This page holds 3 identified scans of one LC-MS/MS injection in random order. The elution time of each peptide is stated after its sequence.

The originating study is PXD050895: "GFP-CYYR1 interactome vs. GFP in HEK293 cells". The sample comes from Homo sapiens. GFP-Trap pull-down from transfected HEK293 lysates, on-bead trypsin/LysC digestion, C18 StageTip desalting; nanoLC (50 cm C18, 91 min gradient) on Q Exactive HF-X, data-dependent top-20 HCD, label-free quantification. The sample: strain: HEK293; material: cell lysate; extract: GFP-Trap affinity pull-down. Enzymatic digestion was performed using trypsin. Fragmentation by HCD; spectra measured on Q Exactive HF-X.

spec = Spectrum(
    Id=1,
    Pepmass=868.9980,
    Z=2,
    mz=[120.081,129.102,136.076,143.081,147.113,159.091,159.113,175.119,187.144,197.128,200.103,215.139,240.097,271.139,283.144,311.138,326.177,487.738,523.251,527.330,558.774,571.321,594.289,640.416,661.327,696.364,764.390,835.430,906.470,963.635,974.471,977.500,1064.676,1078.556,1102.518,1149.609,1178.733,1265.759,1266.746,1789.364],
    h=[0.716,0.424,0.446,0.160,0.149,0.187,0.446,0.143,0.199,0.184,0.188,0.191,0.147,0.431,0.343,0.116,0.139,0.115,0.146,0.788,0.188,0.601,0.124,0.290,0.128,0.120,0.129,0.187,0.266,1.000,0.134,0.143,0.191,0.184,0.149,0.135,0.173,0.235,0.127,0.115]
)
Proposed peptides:
1. LTEQSNTPLLLPLAAR, probability 99%
Marked peaks:
175.119 y_1
187.144 a_2
197.128 b_2-H2O
215.139 b_2
527.330 y_5
640.416 y_6
963.635 y_9
1064.676 y_10
1178.733 y_11
1265.759 y_12
Retention time: 76.4 min

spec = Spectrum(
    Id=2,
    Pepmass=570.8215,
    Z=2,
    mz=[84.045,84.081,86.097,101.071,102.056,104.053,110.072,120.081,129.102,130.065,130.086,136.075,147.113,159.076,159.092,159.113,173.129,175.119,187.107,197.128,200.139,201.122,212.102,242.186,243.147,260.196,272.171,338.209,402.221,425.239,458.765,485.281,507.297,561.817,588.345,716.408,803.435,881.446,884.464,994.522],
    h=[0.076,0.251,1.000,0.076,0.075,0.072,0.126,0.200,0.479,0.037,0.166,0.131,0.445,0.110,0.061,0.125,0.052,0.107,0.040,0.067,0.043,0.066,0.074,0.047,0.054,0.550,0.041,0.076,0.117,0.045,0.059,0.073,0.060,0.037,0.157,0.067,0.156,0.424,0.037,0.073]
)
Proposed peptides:
1. [Gln->pyro-Glu]-QLLSQGRDLK, probability 99%
Marked peaks:
84.045 a_1
84.081 K-NH3 immonium
86.097 L/I immonium
101.071 Q immonium
129.102 y_1-H2O
130.086 y_1-NH3
147.113 y_1
173.129 int LS-CO
197.128 a_2
201.122 int LS
242.186 y_2-H2O
260.196 y_2
338.209 b_3
402.221 y_7^2
425.239 b_4
458.765 y_8^2
561.817 parent-H2O^2
588.345 y_5
716.408 y_6
803.435 y_7
881.446 b_8
994.522 b_9
Retention time: 45.7 min

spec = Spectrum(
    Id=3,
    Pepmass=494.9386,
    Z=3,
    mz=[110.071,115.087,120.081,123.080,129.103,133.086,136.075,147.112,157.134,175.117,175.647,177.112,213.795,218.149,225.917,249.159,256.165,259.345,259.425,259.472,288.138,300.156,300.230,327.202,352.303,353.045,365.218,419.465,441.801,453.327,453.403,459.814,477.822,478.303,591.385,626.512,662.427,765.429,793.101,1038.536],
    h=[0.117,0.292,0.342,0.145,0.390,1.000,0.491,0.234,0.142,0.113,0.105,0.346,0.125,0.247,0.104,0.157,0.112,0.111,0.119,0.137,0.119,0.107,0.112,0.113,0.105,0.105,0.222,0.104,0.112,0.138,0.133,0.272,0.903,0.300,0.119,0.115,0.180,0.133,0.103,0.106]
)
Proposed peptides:
1. AALYGELCALLFAK, probability 99%
Marked peaks:
115.087 a_2
120.081 F immonium
129.103 y_1-H2O
136.075 Y immonium
147.112 y_1
218.149 y_2
256.165 b_3
288.138 int LCA
300.156 int GEL
365.218 y_3
478.303 y_4
591.385 y_5
662.427 y_6
765.429 y_7
Retention time: 104.0 min